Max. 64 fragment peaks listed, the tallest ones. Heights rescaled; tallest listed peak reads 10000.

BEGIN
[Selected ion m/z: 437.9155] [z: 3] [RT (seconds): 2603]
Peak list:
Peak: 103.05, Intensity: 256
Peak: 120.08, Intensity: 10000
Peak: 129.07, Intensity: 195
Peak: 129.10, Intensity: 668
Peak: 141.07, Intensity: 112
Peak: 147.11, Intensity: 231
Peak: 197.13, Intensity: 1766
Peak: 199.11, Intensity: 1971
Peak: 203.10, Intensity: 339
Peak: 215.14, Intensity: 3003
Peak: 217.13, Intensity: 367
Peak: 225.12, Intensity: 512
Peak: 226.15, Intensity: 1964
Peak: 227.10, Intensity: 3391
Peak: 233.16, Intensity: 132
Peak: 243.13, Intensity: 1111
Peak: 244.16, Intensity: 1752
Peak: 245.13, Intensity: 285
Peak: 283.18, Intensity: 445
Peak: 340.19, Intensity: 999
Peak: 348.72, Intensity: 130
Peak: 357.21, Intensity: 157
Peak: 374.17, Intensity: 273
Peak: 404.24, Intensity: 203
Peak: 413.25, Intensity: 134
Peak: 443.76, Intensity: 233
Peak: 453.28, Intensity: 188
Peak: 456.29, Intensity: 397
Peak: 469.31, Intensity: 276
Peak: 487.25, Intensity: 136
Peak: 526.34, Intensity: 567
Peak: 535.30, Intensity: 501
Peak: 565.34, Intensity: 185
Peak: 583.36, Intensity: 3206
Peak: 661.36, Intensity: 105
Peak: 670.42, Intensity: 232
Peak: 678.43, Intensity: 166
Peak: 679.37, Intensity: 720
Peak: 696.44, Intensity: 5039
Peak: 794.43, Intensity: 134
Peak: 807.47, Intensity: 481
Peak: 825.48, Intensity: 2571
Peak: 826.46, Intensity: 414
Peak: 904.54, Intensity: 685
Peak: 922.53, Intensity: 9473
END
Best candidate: ELFPELGGPKPK [high, 99%]
Modified residues: none | Monoisotopic mass: 1310.7234 Da | Error: +0.9 ppm | Share of listed intensity explained: 87% | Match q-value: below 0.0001 | Protein: K Homology domain-containing protein (SMACR_06322, A0A8S9A2Y0) | Residues whose order the peaks leave open: E1-L2, P9-K10
Ion assignments: {"147.11": "y1", "244.16": "y2", "469.31": "y4", "526.34": "y5", "583.36": "y6", "696.44": "y7", "348.72": "y7++", "825.48": "y8", "413.25": "y8++", "922.53": "y9", "535.30": "y10++", "357.21": "y10+++", "243.13": "b2", "487.25": "b4", "129.10": "y1-H2O", "226.15": "y2-H2O", "807.47": "y8-H2O", "404.24": "y8-H2O++", "225.12": "b2-H2O", "215.14": "a2", "199.11": "internal PE-CO", "217.13": "internal FP-CO", "227.10": "internal PE", "245.13": "internal FP", "283.18": "internal GPK", "374.17": "internal FPE", "120.08": "immonium F"}

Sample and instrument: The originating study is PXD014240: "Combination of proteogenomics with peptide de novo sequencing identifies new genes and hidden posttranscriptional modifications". The sample under study is from Sordaria macrospora. Sample conditions: strain: R19027 (wild type); genotype: wild type; genome: PRJNA391581; material: mycelium; time: 7 days; medium: BMM liquid medium; method: trypsin digestion, pH 8. For digestion, trypsin was used.